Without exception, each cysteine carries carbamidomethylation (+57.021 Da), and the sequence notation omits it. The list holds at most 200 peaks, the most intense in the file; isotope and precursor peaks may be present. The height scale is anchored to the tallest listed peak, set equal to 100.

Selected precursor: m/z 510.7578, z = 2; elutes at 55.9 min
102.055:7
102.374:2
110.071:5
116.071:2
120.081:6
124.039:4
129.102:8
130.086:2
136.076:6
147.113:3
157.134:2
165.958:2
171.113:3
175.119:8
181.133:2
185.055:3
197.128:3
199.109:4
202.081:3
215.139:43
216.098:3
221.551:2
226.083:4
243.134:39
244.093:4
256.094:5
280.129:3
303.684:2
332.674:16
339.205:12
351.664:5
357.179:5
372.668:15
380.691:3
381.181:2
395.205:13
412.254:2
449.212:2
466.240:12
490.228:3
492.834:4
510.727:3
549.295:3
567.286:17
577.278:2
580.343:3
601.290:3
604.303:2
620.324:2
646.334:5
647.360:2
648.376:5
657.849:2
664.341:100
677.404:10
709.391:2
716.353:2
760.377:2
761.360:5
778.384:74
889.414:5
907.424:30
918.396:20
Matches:
1. IENPTAGYR, very strong
Modified residues: none
Elemental formula: C44H69N13O15
Theoretical neutral mass: 1019.5036 Da
Precursor error: -2.5 ppm
Intensity explained: 73%
Bonds covered: 7 of 8
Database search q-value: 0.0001
Protein match: Mitochondrial DnaJ homolog 2 (MDJ2, P42834)
Precursor neutral mass: 1019.501 Da
Order not shown by the fragments: G7-Y8
Peaks accounted for: imm E = 102.055, imm Y = 136.076, internal-PT-CO = 171.113, y(1) = 175.119, internal-PT = 199.109, a(2) = 215.139, internal-EN-CO = 216.098, internal-EN-H2O = 226.083, b(2) = 243.134, internal-EN = 244.093, y(6)^2+ = 332.674, b(3) = 357.179, y(7)-H2O^2+ = 380.691, y(7)-NH3^2+ = 381.181, y(3) = 395.205, y(4)-NH3 = 449.212, y(4) = 466.240, internal-PTAGY = 490.228, y(5) = 567.286, y(6)-H2O = 646.334, y(6) = 664.341, y(7)-H2O = 760.377, y(7)-NH3 = 761.360, y(7) = 778.384, y(8)-H2O = 889.414, y(8) = 907.424

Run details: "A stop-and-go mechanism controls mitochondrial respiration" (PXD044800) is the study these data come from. Species of origin: Saccharomyces cerevisiae. Protease used: trypsin. Source instrument: Orbitrap Exploris 480.